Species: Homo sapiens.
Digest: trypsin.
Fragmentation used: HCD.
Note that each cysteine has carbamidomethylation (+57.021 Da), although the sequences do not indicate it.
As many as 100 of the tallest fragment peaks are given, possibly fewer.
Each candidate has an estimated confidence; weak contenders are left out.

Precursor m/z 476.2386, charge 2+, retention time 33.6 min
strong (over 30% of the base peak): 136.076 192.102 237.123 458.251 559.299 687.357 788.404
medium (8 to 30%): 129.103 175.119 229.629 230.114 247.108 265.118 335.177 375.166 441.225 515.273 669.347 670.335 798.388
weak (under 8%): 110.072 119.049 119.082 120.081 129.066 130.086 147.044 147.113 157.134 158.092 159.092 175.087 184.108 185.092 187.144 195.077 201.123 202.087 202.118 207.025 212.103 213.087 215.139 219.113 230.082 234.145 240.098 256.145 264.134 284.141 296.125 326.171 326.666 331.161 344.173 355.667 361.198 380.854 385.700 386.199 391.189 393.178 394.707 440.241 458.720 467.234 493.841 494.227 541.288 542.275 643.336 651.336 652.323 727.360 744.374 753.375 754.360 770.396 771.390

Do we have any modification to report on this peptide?
None.

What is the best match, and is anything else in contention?
#1 YTQTPWR - 99%

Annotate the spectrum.
* 136.076 = immonium Y
* 687.357 = y5
* 458.251 = y3
* 559.299 = y4
* 237.123 = a2
* 788.404 = y6
* 265.118 = b2
* 670.335 = y5-17
* 175.119 = y1
* 669.347 = y5-18
* 335.177 = y5-18(2+)
* 441.225 = y3-17
* 230.114 = internal TQ
* 247.108 = b2-18
* 375.166 = b3-18
* 467.234 = prec-18(2+)
* 361.198 = y2
* 770.396 = y6-18
* 212.103 = internal TQ-18
* 385.700 = y6-18(2+)
* 542.275 = y4-17
* 284.141 = internal PW
* 344.173 = y2-17
* 541.288 = y4-18
* 158.092 = y1-17
* 394.707 = y6(2+)
* 393.178 = b3
* 440.241 = y3-18
* 331.161 = internal TQT
* 159.092 = immonium W
* 494.227 = b4
* 202.118 = internal TQ-28
* 256.145 = internal PW-28

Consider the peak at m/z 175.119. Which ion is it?
m/z 175.119 is assigned as y1, that is, the last residue (R), charge 1+.

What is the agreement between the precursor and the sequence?
m/z (calc) = 476.2378; error = +1.7 ppm.

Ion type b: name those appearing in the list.
b2, b3 and b4.